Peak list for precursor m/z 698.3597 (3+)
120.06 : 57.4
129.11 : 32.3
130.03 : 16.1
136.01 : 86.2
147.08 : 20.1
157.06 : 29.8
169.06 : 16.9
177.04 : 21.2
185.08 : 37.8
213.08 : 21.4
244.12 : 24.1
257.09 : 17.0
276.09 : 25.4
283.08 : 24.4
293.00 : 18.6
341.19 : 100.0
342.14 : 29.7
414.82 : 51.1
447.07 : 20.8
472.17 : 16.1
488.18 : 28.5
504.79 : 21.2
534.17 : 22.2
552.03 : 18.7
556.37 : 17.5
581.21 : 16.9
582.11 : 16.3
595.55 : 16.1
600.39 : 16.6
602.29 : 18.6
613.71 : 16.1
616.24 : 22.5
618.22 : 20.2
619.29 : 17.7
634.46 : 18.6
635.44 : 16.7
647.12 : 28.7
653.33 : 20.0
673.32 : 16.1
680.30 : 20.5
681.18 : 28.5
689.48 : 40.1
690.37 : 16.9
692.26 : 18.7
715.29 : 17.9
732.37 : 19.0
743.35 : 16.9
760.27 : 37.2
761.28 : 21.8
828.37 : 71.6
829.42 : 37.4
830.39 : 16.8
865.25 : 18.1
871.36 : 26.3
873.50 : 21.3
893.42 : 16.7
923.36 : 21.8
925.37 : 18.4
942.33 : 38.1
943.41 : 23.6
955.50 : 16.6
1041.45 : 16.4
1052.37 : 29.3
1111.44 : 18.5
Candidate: SPYADLLYEVNPDFKPPK [high]
Formula: C99H145N21O29; Error: +2.7 ppm; Backbone bonds with an ion: 13 of 17; Measured neutral mass: 2092.057 Da; Residues the ladder does not order: S1-P2, A4-D5, P12-D13, F14-K15
Assigned peaks:
immonium F	120.06
y1-H2O	129.11
immonium Y	136.01
y1	147.08
a2	157.06
b2	185.08
y2	244.12
y3	341.19
y7^2	414.82
b5	534.17
y5	616.24
b6	647.12
b7	760.27
b7 iso1	761.28
y7	828.37
y7 iso1	829.42
y15^2	873.50
b8	923.36
b16^2 or y8-NH3	925.37
y8	942.33
y8 iso1	943.41
y9	1041.45
b9	1052.37

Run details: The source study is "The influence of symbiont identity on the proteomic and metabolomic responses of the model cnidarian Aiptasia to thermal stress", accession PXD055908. Sample species: Exaiptasia diaphana. Recorded for this sample: material: host tissue fraction (symbionts removed). Digestion: trypsin. Spectra were recorded on Orbitrap Fusion Lumos using HCD fragmentation. Fragments were measured at unit resolution, so match them within 0.5 m/z.